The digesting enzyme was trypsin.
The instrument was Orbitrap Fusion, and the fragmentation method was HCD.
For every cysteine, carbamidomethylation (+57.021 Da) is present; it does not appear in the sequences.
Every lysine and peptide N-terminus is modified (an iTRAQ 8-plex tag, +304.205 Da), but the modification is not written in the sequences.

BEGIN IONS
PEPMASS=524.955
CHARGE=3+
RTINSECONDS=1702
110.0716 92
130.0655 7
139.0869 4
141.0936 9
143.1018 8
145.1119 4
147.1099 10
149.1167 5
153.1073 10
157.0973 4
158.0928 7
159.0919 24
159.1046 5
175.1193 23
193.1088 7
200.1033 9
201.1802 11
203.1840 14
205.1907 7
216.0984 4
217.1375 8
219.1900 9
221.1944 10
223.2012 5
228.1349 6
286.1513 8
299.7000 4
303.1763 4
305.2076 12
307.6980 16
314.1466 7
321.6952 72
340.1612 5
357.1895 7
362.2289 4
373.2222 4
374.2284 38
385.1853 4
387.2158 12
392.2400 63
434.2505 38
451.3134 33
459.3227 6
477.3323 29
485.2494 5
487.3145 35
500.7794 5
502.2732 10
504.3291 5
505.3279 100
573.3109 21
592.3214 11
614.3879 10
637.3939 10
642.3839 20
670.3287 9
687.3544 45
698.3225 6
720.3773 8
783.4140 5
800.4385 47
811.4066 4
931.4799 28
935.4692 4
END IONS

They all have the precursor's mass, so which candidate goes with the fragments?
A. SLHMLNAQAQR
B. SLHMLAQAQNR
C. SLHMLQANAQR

Best fit: A
Matched b and y ion counts: 13 for A, 9 for B and 10 for C.

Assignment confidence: 99%
Matched peaks: y1 (175.1193), y2 (303.1763), y4 (502.2732), y5 (573.3109), y6 (687.3544), y7 (800.4385), y8 (931.4799), b1 (392.2400), b2 (505.3279), b3 (642.3839), b3++ (321.6952), b4++ (387.2158), b6++ (500.7794), y1-NH3 (158.0928), y2-NH3 (286.1513), y3-NH3 (357.1895), y4-NH3 (485.2494), y6-NH3 (670.3287), y7-NH3 (783.4140), b2-H2O (487.3145), a2 (477.3323), a3 (614.3879), int AQ (200.1033), int LN (228.1349), int NAQ (314.1466), int NAQA (385.1853), immonium H (110.0716)